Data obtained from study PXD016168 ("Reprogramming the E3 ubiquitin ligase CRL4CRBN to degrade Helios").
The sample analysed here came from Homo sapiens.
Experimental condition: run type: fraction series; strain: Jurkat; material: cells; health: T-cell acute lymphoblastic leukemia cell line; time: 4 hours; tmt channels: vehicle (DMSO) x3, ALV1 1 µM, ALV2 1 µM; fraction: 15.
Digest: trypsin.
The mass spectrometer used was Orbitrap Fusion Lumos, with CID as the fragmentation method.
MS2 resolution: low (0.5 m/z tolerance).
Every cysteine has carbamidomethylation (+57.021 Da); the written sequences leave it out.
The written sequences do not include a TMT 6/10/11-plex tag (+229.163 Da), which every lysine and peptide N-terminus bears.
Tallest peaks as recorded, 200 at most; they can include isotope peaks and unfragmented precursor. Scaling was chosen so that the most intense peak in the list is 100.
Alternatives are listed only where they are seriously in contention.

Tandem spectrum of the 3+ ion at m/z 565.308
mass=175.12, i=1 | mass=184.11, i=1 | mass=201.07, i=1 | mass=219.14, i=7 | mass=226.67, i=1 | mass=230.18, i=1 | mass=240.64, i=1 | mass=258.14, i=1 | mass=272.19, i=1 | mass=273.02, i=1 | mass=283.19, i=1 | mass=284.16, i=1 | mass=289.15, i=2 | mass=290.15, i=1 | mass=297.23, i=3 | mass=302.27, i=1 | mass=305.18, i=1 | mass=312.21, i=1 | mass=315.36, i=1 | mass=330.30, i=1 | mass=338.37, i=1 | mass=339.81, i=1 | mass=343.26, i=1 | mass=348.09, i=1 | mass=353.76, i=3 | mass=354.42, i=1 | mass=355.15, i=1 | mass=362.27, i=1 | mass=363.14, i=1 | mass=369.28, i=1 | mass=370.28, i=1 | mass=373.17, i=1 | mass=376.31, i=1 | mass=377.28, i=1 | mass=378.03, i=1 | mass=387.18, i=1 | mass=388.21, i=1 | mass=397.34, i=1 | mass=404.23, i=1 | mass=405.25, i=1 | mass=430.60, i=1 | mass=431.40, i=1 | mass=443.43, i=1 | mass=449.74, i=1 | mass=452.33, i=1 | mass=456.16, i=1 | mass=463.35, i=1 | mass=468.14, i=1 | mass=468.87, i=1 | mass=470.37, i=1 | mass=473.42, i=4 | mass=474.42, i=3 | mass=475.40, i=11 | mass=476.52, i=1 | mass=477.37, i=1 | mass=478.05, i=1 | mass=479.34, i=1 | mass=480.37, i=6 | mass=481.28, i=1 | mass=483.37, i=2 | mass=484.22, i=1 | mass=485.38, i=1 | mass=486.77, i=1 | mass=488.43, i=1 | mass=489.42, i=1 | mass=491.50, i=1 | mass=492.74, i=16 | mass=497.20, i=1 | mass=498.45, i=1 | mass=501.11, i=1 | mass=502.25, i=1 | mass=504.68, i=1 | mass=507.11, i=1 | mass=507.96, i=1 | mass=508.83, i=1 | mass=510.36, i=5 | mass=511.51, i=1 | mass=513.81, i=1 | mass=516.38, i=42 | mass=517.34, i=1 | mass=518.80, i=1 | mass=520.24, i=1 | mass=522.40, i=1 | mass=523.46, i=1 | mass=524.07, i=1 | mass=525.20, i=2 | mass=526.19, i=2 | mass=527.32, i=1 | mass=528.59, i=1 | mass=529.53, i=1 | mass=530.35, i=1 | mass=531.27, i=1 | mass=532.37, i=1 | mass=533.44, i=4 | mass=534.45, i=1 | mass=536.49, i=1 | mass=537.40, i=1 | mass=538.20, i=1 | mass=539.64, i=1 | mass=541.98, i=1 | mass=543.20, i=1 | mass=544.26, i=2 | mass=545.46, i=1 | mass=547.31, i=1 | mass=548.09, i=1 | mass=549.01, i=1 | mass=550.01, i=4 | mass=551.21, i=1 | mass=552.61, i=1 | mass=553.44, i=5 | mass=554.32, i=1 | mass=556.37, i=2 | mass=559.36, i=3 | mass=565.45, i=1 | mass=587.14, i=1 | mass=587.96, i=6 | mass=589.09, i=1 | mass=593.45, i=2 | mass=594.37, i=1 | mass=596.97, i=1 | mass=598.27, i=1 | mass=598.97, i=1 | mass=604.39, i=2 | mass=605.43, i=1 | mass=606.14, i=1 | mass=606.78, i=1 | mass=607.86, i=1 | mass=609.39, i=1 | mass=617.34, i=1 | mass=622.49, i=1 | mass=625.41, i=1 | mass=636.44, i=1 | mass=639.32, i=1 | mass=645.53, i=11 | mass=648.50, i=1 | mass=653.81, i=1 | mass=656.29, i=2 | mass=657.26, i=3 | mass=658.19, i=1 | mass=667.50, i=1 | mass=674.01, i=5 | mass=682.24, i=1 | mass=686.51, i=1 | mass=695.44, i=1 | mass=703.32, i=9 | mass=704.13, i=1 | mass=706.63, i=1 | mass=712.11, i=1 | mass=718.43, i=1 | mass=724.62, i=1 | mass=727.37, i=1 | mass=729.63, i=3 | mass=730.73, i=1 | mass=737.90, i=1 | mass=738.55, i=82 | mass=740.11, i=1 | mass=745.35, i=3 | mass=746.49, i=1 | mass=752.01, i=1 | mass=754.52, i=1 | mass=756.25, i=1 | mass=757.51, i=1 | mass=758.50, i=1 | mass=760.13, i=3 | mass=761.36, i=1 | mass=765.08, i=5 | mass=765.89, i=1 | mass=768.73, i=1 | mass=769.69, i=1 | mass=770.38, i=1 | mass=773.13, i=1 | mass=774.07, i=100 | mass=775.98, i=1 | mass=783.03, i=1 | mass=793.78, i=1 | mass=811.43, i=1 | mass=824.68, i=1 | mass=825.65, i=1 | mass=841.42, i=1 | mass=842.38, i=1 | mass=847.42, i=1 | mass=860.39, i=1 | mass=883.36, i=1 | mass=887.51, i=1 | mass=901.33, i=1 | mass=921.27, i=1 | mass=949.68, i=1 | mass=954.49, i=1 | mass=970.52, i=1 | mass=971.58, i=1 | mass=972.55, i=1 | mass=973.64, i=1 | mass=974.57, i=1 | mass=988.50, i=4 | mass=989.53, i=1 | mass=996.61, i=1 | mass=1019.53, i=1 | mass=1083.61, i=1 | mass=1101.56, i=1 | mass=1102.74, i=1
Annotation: 219.14 = y2, 297.23 = b3++, 353.76 = b4++, 475.40 = b6++, 480.37 = b2, 481.28 = b2 13C, 492.74 = b11+++, 516.38 = b12+++, 559.36 = p-H2O+++, 587.96 = b8++, 593.45 = b3, 594.37 = b3 13C, 645.53 = b9++, 674.01 = b10++, 729.63 = b11-H2O++, 738.55 = b11++, 745.35 = y7, 746.49 = y7 13C, 765.08 = b12-H2O++, 774.07 = b12++, 988.50 = y9, 989.53 = y9 13C
Call: LHLLSRPQDGEAE (high)
Formula: C70[13C]4H121N20[15N]O24 | Intensity explained: 74% | Protein match: Nurim (NRM, Q8IXM6) | Species: Homo sapiens